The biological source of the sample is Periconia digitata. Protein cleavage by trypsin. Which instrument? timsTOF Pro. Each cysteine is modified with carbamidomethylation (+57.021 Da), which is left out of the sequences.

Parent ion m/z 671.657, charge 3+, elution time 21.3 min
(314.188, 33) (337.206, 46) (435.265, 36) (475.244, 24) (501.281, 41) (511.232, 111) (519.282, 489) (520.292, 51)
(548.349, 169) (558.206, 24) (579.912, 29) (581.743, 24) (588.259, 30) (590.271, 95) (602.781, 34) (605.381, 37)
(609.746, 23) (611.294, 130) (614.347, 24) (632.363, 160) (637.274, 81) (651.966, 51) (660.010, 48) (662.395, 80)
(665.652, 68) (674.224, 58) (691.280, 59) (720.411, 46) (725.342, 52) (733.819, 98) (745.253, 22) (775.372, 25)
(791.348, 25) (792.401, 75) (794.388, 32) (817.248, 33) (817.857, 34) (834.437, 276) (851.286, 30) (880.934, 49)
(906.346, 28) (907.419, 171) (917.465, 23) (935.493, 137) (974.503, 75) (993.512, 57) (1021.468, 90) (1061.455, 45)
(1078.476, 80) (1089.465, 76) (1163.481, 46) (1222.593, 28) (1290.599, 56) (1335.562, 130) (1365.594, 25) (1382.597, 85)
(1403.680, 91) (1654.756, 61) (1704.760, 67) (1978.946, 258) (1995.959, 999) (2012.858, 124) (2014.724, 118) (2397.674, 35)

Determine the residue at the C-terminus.
That is arginine (R).

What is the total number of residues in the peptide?
20 residues.

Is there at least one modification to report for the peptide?
No modification to report.

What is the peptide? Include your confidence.
HVVVIGGGDTGNDCIGTSVR - 99%

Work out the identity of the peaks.
519.282 is y5; 632.363 is y6 +I; 792.401 is y7 +C; 907.419 is y8 +D; 1021.468 is y9 +N; 511.232 is y9++; 1078.476 is y10 +G; 590.271 is y11++ +T; 435.265 is b4; 548.349 is b5 +I; 605.381 is b6 +G; 662.395 is b7 +G; 834.437 is b9 +GD; 935.493 is b10 +T; 611.294 is b13++ +GND; 501.281 is y5-H2O; 614.347 is y6-H2O; 775.372 is y7-NH3; 1061.455 is y10-NH3; 917.465 is b10-H2O; 974.503 is b11-H2O; 602.781 is b13-NH3++; 665.652 is prec-H2O+++

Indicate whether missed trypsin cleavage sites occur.
No site was missed.

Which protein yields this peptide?
Glutamate synthase [NADH] (PDIGIT_LOCUS4190, A0A9W4UBD5), residues 1912 to 1931.